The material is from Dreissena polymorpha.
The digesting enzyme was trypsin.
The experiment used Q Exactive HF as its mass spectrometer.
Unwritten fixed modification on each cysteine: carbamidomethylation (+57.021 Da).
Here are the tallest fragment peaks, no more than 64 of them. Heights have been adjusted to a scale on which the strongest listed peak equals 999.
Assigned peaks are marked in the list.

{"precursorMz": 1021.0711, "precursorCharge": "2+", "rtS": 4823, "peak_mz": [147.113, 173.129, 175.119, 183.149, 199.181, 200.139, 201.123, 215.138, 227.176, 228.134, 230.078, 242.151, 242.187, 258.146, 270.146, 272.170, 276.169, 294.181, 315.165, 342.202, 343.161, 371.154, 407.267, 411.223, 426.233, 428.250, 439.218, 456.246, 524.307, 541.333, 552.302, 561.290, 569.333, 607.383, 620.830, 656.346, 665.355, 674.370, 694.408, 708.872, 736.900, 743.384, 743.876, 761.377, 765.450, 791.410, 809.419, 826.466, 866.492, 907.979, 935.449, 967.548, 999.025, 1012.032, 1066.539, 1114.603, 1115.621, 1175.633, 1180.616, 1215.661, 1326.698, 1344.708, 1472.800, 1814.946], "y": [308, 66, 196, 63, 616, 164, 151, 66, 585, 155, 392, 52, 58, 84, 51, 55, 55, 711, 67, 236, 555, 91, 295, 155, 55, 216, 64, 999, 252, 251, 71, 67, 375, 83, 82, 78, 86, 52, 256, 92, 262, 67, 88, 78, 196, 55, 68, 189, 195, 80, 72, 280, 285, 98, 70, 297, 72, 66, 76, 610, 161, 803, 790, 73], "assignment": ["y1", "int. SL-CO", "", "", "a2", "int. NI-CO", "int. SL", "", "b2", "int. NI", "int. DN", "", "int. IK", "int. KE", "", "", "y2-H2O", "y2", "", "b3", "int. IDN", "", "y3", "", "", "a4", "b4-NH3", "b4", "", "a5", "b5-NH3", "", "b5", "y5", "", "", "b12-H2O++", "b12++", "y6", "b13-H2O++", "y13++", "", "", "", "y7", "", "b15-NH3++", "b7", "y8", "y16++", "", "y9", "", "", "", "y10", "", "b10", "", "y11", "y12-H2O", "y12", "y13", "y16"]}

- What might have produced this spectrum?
  IIDNIKETFTTASSLLFK (99%)